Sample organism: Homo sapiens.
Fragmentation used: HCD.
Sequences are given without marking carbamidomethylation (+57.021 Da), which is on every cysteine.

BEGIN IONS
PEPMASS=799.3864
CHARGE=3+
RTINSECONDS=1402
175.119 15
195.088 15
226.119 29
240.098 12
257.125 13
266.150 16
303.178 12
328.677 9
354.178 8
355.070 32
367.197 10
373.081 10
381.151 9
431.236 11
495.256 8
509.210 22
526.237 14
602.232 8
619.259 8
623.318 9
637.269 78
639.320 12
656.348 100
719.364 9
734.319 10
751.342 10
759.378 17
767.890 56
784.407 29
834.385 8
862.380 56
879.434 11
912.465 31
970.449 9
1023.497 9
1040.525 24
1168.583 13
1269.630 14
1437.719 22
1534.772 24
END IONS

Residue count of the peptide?
Peptide length = 21 residues.

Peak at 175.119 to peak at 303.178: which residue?
The separation is 128.059, consistent with glutamine (Q) at residue mass 128.059.

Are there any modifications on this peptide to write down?
No reportable modification.

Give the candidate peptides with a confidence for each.
GHGEQQPQPPATQQQQPQQQR, secure, 99%

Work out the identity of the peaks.
175.119 y_1, 303.178 y_2, 431.236 y_3, 656.348 y_5, 328.677 y_5²⁺, 784.407 y_6, 912.465 y_7, 1040.525 y_8, 1168.583 y_9, 1269.630 y_10, 1437.719 y_12, 719.364 y_12²⁺, 1534.772 y_13, 767.890 y_13²⁺, 195.088 b_2, 381.151 b_4, 509.210 b_5, 637.269 b_6, 734.319 b_7, 862.380 b_8, 639.320 y_5-NH3, 1023.497 y_8-NH3, 759.378 y_13-NH3²⁺, 619.259 b_6-H2O, 834.385 a_8, 226.119 internal QP, 257.125 internal QQ, 266.150 internal PPA, 354.178 internal QQP, 367.197 internal PPAT, 495.256 internal PPATQ, 623.318 internal PPATQQ

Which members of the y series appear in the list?
y1, y2, y3, y5, y6, y7, y8, y9, y10, y12 and y13.

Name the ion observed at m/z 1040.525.
The ion y_8 accounts for m/z 1040.525: the last 8 residues (QQQPQQQR), charge 1+.

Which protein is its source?
Heterogeneous nuclear ribonucleoprotein U (HNRNPU, Q00839), residues 157 to 177.